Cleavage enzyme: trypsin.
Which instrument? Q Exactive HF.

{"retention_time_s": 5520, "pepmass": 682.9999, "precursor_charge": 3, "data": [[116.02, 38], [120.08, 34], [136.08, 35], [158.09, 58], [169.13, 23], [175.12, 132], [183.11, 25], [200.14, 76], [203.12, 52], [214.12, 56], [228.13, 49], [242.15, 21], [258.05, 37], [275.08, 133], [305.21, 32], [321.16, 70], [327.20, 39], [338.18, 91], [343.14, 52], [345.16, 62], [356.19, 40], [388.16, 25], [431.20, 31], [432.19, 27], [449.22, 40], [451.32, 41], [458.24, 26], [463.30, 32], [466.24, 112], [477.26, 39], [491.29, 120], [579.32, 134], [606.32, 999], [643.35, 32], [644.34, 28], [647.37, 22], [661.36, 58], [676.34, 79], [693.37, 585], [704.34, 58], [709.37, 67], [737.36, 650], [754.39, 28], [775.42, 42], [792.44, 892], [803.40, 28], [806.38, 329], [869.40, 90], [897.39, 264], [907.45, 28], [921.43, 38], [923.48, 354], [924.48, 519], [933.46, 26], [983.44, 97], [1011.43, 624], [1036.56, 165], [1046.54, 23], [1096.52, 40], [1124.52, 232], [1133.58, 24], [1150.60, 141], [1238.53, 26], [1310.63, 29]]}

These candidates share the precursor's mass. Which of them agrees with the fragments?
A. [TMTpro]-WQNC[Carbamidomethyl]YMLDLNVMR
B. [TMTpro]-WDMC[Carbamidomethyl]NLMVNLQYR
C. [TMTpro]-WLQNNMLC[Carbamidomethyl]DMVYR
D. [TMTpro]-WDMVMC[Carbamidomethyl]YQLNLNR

B. Count of matched b and y ions: 3 for A, 16 for B, 3 for C and 5 for D.

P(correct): 0.99
Fragment assignments: y1+ +R 175.12 | y2+ +Y 338.18 | y3+ +Q 466.24 | y4+ +L 579.32 | y5+ +N 693.37 | y6+ +V 792.44 | y7+ +M 923.48 | y8+ +L 1036.56 | y9+ +N 1150.60 | y10+ +C[Carbamidomethyl] 1310.63 | b1+ +[TMTpro]-W 491.29 | b2+ +D 606.32 | b3+ +M 737.36 | b4+ +C[Carbamidomethyl] 897.39 | b5+ +N 1011.43 | b6+ +L 1124.52 | y1-NH3+ 158.09 | y2-NH3+ 321.16 | y3-NH3+ 449.22 | y5-NH3+ 676.34 | y9-NH3+ 1133.58 | b7-NH3+ 1238.53 | a1+ 463.30 | a3+ 709.37 | a4+ 869.40 | a5+ 983.44 | a6+ 1096.52 | NL-CO internal 200.14 | VN internal 214.12 | NL internal 228.13 | LQ internal 242.15 | C[Carbamidomethyl]N internal 275.08 | VNL internal 327.20 | MVN internal 345.16 | NLQ internal 356.19 | C[Carbamidomethyl]NL internal 388.16 | NLMV internal 458.24 | imm Y 136.08 | whole tag 305.21